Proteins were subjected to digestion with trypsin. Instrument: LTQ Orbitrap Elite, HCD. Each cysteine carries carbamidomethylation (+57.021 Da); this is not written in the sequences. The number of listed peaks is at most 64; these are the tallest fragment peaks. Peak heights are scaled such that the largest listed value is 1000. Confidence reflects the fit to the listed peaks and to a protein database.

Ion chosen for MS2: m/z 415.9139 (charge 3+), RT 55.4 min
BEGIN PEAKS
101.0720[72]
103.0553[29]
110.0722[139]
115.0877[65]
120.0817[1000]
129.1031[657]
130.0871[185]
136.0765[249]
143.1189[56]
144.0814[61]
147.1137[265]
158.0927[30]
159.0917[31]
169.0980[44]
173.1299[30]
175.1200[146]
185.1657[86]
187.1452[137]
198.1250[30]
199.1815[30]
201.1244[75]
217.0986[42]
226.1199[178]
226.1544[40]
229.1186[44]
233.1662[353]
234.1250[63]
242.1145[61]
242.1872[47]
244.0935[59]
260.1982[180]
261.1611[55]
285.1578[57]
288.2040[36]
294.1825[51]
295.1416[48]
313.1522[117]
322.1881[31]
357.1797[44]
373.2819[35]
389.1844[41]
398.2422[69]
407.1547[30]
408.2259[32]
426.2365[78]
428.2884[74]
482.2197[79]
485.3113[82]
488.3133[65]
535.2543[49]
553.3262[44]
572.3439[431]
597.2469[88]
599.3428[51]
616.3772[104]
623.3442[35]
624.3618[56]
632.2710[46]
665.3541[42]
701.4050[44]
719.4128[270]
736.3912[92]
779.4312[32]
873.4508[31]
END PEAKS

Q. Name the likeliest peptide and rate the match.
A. LKPQYQDIIK
Confidence: 0.99

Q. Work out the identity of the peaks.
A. Imm-Q at 101.0720; y1-H2O at 129.1031; y1-NH3 at 130.0871; Imm-Y at 136.0765; y1 at 147.1137; y3++ at 187.1452; b2 at 242.1872; y2 at 260.1982; y3 at 373.2819; y4 at 488.3133; y5-NH3 at 599.3428; y6 at 779.4312; b7 at 873.4508